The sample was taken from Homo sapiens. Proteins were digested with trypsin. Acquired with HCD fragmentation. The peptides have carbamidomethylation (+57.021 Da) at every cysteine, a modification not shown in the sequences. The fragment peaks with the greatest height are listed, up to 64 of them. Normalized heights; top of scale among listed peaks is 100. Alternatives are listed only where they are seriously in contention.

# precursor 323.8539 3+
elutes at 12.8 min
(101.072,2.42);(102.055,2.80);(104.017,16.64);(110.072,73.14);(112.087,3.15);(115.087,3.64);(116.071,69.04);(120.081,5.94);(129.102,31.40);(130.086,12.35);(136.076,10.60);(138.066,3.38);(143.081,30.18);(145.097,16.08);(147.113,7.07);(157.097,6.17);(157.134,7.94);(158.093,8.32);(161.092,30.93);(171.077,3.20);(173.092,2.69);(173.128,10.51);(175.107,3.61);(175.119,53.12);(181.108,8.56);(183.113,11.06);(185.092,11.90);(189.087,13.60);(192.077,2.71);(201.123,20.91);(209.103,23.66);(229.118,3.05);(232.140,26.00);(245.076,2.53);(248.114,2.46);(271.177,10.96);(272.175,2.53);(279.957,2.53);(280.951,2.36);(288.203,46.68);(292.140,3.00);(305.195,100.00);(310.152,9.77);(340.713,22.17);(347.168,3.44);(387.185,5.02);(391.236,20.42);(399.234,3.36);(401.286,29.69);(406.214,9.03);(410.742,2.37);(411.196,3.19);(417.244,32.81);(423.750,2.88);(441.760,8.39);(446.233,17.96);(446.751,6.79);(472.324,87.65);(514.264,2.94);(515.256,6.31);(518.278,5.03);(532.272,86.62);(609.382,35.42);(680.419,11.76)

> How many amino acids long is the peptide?
It contains 9 residues.

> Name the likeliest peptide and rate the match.
STTAHAILR
P(correct): 0.99
Other possibilities: none close

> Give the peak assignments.
y1 = 175.119, y2 = 288.203, y3 = 401.286, y4 = 472.324, y5 = 609.382, y5++ = 305.195, y6 = 680.419, y6++ = 340.713, y7++ = 391.236, y8++ = 441.760, b2 = 189.087, y1-NH3 = 158.093, y2-NH3 = 271.177, b2-H2O = 171.077, a2 = 161.092, internal TA-CO = 145.097, internal TA = 173.092, internal AH-CO = 181.108, internal AH = 209.103, internal TAH-H2O = 292.140, internal TAH = 310.152, internal TTAH = 411.196, H immonium = 110.072, R-NH3 immonium = 112.087

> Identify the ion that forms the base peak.
The ion at m/z 305.195 is y5++, corresponding to the last 5 residues (HAILR), charge 2+.

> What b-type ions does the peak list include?
b2.